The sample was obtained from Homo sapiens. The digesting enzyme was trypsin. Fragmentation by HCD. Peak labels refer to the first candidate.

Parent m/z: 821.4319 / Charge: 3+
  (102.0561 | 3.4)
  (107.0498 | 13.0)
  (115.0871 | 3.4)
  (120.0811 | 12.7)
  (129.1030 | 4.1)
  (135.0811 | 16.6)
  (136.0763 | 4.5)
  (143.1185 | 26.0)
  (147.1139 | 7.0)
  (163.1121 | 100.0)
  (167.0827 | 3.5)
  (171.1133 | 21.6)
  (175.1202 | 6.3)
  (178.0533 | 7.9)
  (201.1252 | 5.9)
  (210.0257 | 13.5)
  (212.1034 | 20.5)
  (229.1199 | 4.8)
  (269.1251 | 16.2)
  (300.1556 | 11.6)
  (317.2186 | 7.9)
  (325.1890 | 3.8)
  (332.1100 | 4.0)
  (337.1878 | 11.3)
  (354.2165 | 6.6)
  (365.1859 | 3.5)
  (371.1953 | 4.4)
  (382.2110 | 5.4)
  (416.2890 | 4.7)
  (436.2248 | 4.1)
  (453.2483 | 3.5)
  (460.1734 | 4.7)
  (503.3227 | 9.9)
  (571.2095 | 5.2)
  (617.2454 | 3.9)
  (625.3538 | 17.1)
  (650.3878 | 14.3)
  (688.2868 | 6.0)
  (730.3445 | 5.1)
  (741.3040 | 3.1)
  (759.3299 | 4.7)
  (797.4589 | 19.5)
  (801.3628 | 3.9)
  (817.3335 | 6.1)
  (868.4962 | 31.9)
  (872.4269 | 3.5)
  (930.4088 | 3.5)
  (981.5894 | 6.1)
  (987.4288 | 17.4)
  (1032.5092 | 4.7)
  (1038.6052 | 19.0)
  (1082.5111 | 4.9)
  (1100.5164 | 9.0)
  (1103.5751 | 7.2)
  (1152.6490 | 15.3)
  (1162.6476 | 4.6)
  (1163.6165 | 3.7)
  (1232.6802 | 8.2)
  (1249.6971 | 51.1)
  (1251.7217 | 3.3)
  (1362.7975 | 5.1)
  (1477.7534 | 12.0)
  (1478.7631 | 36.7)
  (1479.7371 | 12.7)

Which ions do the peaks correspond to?
mz,ion
147.1139,y1 +K
317.2186,y3 +GL
416.2890,y4 +V
503.3227,y5 +S
650.3878,y6 +F
797.4589,y7 +F
868.4962,y8 +A
981.5894,y9 +L
1038.6052,y10 +G
1152.6490,y11 +N
1249.6971,y12 +P
625.3538,y12(2+)
1362.7975,y13 +L
171.1133,b2 +GI
300.1556,b3 +E
371.1953,b4 +A
759.3299,b8
987.4288,b10 +ID
1100.5164,b11 +I
129.1030,y1-H2O
1232.6802,y12-NH3
741.3040,b8-H2O
1082.5111,b11-H2O
143.1185,a2
201.1252,internal DI-CO
212.1034,internal PN
229.1199,internal DI
269.1251,internal PNG
325.1890,internal LPN
332.1100,internal SED
382.2110,internal LPNG
453.2483,internal PNGLA
102.0561,imm E
120.0811,imm F

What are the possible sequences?
GIEAGSEDIDILPNGLAFFSVGLK - 99%

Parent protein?
Serum paraoxonase/arylesterase 2 (PON2, Q15165), residues 47 to 70.